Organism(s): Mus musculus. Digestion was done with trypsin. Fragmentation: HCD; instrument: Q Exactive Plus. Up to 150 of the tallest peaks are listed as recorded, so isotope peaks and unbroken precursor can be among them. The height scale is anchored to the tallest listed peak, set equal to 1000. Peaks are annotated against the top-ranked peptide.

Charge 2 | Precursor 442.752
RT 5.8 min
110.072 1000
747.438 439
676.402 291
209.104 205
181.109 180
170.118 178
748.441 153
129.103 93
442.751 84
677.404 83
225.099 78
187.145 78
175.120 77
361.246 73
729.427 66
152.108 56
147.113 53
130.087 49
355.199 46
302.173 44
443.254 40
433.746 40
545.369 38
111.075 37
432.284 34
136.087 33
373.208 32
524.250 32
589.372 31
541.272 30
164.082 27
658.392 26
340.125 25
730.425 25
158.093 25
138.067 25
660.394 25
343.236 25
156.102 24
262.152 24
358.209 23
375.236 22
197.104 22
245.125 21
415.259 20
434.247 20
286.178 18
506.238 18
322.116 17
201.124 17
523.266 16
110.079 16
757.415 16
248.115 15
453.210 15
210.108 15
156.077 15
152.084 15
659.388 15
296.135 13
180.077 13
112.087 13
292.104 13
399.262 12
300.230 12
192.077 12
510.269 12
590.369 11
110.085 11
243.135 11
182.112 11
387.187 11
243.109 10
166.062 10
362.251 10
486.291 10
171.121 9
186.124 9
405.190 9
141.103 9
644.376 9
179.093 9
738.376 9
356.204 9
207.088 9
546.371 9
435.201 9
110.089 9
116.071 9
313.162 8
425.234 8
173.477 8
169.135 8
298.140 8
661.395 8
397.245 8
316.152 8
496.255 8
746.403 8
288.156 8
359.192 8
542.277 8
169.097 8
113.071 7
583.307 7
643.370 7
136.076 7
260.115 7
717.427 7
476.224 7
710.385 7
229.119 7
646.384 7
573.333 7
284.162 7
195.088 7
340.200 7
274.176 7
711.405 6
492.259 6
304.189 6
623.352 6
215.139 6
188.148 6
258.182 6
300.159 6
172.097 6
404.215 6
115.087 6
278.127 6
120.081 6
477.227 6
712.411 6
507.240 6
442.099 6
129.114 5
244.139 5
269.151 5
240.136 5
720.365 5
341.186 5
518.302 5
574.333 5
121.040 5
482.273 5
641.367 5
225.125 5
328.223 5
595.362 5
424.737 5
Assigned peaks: 175.120 = y1; 262.152 = y2; 375.236 = y3; 589.372 = y4; 676.402 = y5; 747.438 = y6; 209.104 = b2; 296.135 = b3; 510.269 = b4; 623.352 = b5; 710.385 = b6; 158.093 = y1-NH3; 244.139 = y2-H2O; 245.125 = y2-NH3; 358.209 = y3-NH3; 658.392 = y5-H2O; 729.427 = y6-H2O; 278.127 = b3-H2O; 492.259 = b4-H2O; 181.109 = a2; 482.273 = a4; 595.362 = a5; 433.746 = prec-H2O++; 442.751 = prec++; 201.124 = internal LS; 274.176 = internal SK[+86.0368]-CO; 284.162 = internal SK[+86.0368]-H2O; 300.230 = internal K[+86.0368]L-CO; 302.173 = internal SK[+86.0368]; 328.223 = internal K[+86.0368]L; 355.199 = internal ASK[+86.0368]-H2O; 373.208 = internal ASK[+86.0368]; 397.245 = internal SK[+86.0368]L-H2O; 415.259 = internal SK[+86.0368]L; 486.291 = internal ASK[+86.0368]L; 110.072 = imm H; 112.087 = imm R-NH3; 129.114 = imm R; 182.112 = a2 iso1; 210.108 = b2 iso1; 356.204 = internal ASK[+86.0368]-H2O iso1; 434.247 = prec-H2O++ iso1; 443.254 = prec++ iso1; 677.404 = y5 iso1; 730.425 = y6-H2O iso1; 748.441 = y6 iso1
Leading candidate: HASK[+86.0368]LSR, probable
Modifications: hydroxyisobutyrylation on K4 | Formula: C37H65N13O12 | Theoretical neutral mass: 883.4876 Da | Intensity explained: 64% | Cleavages seen: 6 of 6 | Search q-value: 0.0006 | Protein: ARF GTPase-activating protein GIT1 (Git1, Q68FF6) | Protein's organism: Mus musculus | Neutral mass: 883.489 Da | Order not shown by the fragments: none